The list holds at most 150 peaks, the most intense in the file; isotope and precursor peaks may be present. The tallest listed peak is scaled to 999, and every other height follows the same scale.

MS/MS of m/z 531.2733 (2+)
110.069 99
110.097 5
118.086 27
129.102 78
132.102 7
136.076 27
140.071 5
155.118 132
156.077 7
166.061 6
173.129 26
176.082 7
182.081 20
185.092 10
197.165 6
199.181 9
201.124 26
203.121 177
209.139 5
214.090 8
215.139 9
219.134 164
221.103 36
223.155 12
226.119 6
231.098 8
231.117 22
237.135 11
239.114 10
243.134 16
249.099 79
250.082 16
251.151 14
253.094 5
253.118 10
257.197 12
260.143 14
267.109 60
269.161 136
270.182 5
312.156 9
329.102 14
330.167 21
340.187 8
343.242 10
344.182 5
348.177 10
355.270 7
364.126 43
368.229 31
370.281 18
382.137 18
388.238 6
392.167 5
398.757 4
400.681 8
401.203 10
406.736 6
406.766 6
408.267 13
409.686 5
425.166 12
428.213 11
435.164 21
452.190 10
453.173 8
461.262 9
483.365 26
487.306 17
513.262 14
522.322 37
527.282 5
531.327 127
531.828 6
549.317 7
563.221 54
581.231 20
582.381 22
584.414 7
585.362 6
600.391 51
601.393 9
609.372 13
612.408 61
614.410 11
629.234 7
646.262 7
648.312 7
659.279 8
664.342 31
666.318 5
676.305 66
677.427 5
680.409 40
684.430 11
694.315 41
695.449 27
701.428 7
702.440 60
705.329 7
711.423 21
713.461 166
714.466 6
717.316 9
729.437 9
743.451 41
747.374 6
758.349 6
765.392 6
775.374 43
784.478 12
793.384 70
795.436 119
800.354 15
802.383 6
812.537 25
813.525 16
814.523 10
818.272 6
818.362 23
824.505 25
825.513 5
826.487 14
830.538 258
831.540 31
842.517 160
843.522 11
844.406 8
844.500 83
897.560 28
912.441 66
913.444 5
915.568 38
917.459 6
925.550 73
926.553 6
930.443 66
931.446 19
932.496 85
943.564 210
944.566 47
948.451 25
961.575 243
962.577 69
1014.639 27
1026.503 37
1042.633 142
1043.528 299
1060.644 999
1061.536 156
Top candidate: EHDAQIVHI [confident, 99%]
Calculated monoisotopic mass: 1060.5302 Da; Error: +1.8 ppm; Bond coverage: 8 of 8; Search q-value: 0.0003; From protein: Roquin-2 (RC3H2, Q9HBD1); Location: 279-287; Species: Homo sapiens
Assignments:
110.069 → H immonium
132.102 → y1
239.114 → a2
249.099 → b2-H2O
251.151 → y2-H2O
267.109 → b2
269.161 → y2
364.126 → b3-H2O
368.229 → y3
382.137 → b3
428.213 → int DAQI
435.164 → b4-H2O
452.190 → int HDAQ
453.173 → b4
563.221 → b5-H2O
581.231 → b5
609.372 → y5
666.318 → a6
676.305 → b6-H2O
680.409 → y6
694.315 → b6
765.392 → a7
775.374 → b7-H2O
793.384 → b7
795.436 → y7
912.441 → b8-H2O
913.444 → b8-H2O M+1
930.443 → b8
931.446 → b8 M+1
932.496 → y8
1061.536 → p
Probable second peptide in the scan: VMKKIIETV [z=2] - y1 118.086, y2 219.134, b2 231.117, y3 348.177, y4 461.262, b4 487.306, b5 600.391, y6 702.440, y7 830.538, b7 842.517, b8 943.564, y8 961.575

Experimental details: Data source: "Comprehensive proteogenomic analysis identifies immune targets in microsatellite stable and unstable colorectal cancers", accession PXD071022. Species of origin: Homo sapiens. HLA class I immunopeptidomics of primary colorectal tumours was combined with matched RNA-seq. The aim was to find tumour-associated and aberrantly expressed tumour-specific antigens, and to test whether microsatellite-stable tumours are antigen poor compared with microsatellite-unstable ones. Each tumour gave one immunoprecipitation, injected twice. Sample details: material: primary tumor tissue (colon); clinical group: colorectal adenocarcinoma; extract: HLA class I peptides (W6/32 immunoprecipitation). No protease digestion was performed before the peptides were measured. Spectra from Orbitrap Ascend.